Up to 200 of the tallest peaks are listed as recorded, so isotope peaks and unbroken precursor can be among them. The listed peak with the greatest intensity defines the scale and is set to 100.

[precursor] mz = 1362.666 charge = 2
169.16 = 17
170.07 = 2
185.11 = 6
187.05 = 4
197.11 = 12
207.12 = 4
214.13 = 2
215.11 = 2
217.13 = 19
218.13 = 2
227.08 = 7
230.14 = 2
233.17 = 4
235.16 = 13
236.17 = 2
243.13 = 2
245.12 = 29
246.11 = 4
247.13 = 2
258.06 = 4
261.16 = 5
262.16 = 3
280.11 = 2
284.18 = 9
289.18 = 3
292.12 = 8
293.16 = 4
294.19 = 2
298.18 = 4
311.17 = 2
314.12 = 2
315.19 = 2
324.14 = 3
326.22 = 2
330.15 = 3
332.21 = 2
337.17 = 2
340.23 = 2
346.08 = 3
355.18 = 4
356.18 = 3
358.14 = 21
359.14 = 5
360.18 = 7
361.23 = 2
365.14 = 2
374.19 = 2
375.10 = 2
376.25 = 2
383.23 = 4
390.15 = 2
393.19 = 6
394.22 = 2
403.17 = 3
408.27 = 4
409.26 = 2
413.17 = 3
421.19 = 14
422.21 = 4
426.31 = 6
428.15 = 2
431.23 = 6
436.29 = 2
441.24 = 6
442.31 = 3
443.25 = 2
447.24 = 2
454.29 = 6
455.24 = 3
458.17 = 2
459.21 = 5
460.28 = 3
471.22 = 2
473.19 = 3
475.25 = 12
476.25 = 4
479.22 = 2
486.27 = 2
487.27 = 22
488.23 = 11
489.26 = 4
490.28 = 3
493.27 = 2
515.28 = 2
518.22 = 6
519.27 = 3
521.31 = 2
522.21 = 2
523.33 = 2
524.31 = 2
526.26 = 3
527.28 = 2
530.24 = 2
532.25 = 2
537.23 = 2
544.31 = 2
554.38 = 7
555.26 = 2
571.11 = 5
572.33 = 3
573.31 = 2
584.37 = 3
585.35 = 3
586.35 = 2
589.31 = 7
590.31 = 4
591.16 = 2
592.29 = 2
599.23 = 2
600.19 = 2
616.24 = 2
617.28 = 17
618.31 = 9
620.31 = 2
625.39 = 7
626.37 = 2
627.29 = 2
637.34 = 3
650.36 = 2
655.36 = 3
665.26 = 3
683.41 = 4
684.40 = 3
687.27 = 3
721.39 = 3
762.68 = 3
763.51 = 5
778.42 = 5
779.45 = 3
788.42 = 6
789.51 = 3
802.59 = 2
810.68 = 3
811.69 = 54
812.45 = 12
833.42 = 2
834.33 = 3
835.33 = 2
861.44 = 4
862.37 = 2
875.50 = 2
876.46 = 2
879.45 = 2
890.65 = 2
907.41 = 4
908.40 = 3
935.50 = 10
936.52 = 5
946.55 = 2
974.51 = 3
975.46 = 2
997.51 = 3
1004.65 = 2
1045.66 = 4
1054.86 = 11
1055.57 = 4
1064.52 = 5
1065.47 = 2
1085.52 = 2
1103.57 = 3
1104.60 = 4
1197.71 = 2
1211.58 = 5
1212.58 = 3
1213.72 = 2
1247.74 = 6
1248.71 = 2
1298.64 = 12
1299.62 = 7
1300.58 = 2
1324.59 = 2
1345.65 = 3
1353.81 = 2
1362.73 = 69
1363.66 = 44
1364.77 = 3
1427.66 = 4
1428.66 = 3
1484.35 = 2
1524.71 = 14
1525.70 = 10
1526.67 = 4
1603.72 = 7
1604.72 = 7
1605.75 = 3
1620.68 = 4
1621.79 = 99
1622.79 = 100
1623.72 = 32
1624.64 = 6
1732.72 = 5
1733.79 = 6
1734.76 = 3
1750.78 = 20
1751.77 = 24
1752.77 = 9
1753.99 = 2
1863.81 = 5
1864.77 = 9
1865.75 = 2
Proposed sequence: YAGEPVPFIEPPESFEFYAQQLR(+10), confident
Mods: a heavy SILAC label on R23 | Neutral mass: 2723.317 Da
Interpreted peaks:
- y1, 185.11
- a2, 207.12
- b2-H2O, 217.13
- b2, 235.16
- b3, 292.12
- y2, 298.18
- a4, 393.19
- b4-H2O, 403.17
- y3-H2O, 408.27
- b4, 421.19
- b4+i, 422.21
- y3, 426.31
- b5, 518.22
- y4, 554.38
- y4+i, 555.26
- a6, 589.31
- b6-H2O, 599.23
- b6, 617.28
- b6+i, 618.31
- y5, 625.39
- y5+i, 626.37
- y6, 788.42
- y6+i, 789.51
- y13(2+), 811.69
- b8, 861.44
- b8+i, 862.37
- y7, 935.50
- y7+i, 936.52
- a9, 946.55
- b9, 974.51
- b9+i, 975.46
- y17(2+), 1054.86
- y8, 1064.52
- y8+i, 1065.47
- b10-H2O, 1085.52
- b10, 1103.57
- y9, 1211.58
- y9+i, 1212.58
- y10, 1298.64
- y10+i, 1299.62
- y11, 1427.66
- y11+i, 1428.66
- y12, 1524.71
- y12+i, 1525.70
- y13, 1621.79
- y13+i, 1622.79
- y14-NH3, 1733.79
- y14-NH3+i, 1734.76
- y14, 1750.78
- y14+i, 1751.77

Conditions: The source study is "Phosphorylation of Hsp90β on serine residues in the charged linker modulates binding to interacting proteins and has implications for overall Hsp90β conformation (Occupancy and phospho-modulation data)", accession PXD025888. Sample: Homo sapiens. Spectra were acquired on Orbitrap Fusion. Expect fragment mass errors of up to 0.5 m/z.